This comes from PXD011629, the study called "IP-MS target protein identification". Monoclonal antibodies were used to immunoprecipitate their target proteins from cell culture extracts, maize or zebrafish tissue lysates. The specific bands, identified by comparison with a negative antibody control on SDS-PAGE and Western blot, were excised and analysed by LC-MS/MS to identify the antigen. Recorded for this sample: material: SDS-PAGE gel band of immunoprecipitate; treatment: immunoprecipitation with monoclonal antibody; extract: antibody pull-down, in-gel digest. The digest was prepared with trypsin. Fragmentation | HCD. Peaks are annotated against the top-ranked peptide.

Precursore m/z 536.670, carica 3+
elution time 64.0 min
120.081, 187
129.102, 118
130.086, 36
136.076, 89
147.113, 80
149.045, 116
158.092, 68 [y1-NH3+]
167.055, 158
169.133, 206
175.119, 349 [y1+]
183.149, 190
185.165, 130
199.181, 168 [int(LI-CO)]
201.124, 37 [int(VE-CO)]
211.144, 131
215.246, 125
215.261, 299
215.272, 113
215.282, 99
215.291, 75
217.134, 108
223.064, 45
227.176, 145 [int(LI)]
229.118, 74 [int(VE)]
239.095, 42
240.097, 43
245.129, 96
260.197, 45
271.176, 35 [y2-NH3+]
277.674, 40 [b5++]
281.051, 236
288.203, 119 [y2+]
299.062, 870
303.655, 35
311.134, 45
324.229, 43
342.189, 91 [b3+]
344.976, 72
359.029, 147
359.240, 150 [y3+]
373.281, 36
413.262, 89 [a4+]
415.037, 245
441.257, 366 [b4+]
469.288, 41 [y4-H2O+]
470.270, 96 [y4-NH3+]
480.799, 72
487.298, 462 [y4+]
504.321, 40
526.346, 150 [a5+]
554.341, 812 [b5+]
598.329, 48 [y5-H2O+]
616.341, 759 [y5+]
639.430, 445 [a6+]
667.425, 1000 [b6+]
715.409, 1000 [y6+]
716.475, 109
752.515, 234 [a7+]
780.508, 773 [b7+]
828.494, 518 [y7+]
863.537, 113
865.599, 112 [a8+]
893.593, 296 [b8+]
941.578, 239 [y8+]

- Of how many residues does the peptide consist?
  Peptide length = 14 residues.

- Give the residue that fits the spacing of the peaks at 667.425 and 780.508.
  Spacing 113.083 -> leucine or isoleucine (L/I), residue mass 113.084.

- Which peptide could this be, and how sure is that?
  * RGQVLILLVEQALR	near certain, 99%